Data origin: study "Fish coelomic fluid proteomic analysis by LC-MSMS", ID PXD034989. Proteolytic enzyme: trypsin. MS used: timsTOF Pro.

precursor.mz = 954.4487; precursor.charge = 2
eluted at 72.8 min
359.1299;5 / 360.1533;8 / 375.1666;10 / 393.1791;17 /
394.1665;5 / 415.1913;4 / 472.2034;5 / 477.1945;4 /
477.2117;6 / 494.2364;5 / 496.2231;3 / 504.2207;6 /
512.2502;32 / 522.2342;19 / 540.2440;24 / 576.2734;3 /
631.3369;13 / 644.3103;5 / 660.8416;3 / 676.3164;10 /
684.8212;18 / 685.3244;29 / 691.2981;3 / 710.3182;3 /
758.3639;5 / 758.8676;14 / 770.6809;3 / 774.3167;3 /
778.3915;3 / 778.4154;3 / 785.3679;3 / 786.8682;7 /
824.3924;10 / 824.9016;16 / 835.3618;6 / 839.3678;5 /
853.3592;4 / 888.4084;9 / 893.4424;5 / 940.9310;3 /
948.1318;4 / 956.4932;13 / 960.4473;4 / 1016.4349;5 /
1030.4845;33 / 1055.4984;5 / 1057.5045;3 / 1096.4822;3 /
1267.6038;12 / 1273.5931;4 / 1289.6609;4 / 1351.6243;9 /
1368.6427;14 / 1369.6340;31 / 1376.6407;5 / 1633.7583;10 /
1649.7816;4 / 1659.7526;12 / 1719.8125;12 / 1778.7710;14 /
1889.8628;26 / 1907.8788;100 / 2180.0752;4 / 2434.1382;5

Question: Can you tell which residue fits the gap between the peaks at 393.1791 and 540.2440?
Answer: Observed 147.0649, residue mass 147.0684, matched to phenylalanine (F).

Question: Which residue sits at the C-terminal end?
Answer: It is lysine (K).

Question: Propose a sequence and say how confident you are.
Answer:
1. TFSGFPSEYNFQENLK [99%]

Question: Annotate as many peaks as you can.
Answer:
375.17: b4-18
393.18: b4
477.19: int(PSEY)
512.25: a5
522.23: b5-18
540.24: b5
631.34: y5
676.32: y11-17^2+
684.82: y11^2+
685.32: y11^2+ M+1
758.36: y12^2+
778.42: y6
786.87: y13^2+
835.36: b8-18
853.36: b8
1016.43: b9
1055.50: y8
1351.62: y11-17
1368.64: y11
1659.75: y14
1907.88: precursor

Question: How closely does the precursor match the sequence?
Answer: The expected m/z is 954.4441, making the error +4.8 ppm.

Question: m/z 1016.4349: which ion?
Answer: m/z 1016.4349 is assigned as b9, that is, the first 9 residues (TFSGFPSEY), charge 1+.

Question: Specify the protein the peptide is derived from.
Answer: Heme-binding protein soul2 (soul2, A0A060WVW2, Oncorhynchus mykiss), residues 148 to 163 (other genes whose proteins hold it: 1).